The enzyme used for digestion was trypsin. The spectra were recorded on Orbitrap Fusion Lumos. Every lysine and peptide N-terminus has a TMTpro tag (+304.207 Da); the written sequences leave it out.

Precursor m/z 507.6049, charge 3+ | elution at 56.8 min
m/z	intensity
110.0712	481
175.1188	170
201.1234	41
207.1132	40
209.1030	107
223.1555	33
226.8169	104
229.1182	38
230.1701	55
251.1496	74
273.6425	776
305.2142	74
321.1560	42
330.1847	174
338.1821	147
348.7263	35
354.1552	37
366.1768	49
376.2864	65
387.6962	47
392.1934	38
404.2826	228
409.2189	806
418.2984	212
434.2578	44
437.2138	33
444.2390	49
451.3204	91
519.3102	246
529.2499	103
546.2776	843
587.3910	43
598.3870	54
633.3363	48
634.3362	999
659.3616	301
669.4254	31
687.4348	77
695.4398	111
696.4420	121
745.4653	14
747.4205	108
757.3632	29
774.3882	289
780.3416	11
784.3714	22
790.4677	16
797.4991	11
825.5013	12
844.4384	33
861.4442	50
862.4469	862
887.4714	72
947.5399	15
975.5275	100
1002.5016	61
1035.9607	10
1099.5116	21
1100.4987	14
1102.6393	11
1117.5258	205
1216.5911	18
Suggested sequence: VDDLDIHAYR
Probability: 0.99
Molecular formula: C61[13C]7H106N16[15N]2O21 | Theoretical neutral mass: 1519.7955 Da | Share of listed intensity explained: 86% | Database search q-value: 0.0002 | Observed mass: 1519.793 Da
Peak identities:
  175.12 y1 +R
  338.18 y2 +Y
  409.22 y3 +A
  546.28 y4 +H
  273.64 y4(2+)
  659.36 y5 +I
  330.18 y5(2+)
  774.39 y6 +D
  387.70 y6(2+)
  887.47 y7 +L
  444.24 y7(2+)
  1002.50 y8 +D
  1117.53 y9 +D
  404.28 b1 +V
  519.31 b2 +D
  634.34 b3 +D
  747.42 b4 +L
  862.45 b5 +D
  975.53 b6 +I
  321.16 y2-NH3
  392.19 y3-NH3
  529.25 y4-NH3
  757.36 y6-NH3
  1099.51 y9-H2O
  1100.50 y9-NH3
  844.44 b5-H2O
  376.29 a1
  947.54 a6
  201.12 int DL-CO
  209.10 int HA
  223.16 int IH-CO
  229.12 int DL
  251.15 int IH
  366.18 int DIH
  437.21 int DIHA
  110.07 imm. H
  305.21 intact tag